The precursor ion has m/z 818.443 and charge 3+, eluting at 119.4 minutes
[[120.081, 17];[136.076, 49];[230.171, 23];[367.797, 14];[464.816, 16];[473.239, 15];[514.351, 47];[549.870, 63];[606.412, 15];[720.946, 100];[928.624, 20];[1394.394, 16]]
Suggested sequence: (+229.16)-K(+229.16)VEIVAINDPFIDLDYM
Confidence: high
Modifications: a TMT 6/10/11-plex tag on the N-terminus and a TMT 6/10/11-plex tag on K1
Molecular formula: C108[13C]8H183N21[15N]2O32S
Intensity explained: 92%
Backbone bonds with an ion: 5 of 16
Organism: Danio rerio
Precursor neutral mass: 2452.307 Da
Order not shown by the fragments: K1-I4, N8-D9, P10-M17
Identified fragments: 120.081 -> imm(F); 136.076 -> imm(Y); 230.171 -> whole tag; 464.816 -> b4++; 473.239 -> int DPFI; 514.351 -> b5++; 549.870 -> b6++; 606.412 -> b7++; 720.946 -> b9++; 928.624 -> b4+

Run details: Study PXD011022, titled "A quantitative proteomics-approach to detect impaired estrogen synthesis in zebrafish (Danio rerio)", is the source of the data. Origin (species): Danio rerio. The sample: material: liver; time: 21 days exposure. Proteolytic enzyme: trypsin. Instrument of acquisition: Q Exactive.